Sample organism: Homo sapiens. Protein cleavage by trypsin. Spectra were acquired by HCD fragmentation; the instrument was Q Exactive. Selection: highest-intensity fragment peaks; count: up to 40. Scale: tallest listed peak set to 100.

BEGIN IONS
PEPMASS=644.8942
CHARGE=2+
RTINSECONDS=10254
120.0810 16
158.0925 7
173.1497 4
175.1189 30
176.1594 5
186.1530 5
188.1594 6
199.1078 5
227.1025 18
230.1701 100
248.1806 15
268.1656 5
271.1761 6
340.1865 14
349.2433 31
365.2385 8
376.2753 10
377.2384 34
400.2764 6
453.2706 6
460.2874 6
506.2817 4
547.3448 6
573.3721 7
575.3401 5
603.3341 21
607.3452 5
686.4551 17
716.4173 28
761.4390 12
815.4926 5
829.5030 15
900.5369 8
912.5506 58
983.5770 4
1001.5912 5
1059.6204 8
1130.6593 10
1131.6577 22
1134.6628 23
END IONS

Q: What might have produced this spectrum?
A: (+229.16)-FPEILATLR, secure, 99%

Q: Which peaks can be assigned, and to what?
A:
mz,ion
120.0810,Imm-F
158.0925,y1-NH3
175.1189,y1
199.1078,internal-PE-CO
227.1025,internal-PE
230.1701,whole tag
271.1761,y2-NH3
340.1865,internal-PEI
349.2433,a1
377.2384,b1
453.2706,internal-PEIL
460.2874,y4
573.3721,y5
575.3401,a3
603.3341,b3
686.4551,y6
716.4173,b4
815.4926,y7
829.5030,b5
900.5369,b6
912.5506,y8
983.5770,b7-H2O
1001.5912,b7

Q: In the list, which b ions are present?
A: b1, b3, b4, b5, b6 and b7.

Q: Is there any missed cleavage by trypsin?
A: None.

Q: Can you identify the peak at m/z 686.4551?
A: The ion y6 gives the peak at m/z 686.4551; it corresponds to the last 6 residues (ILATLR), charge 1+.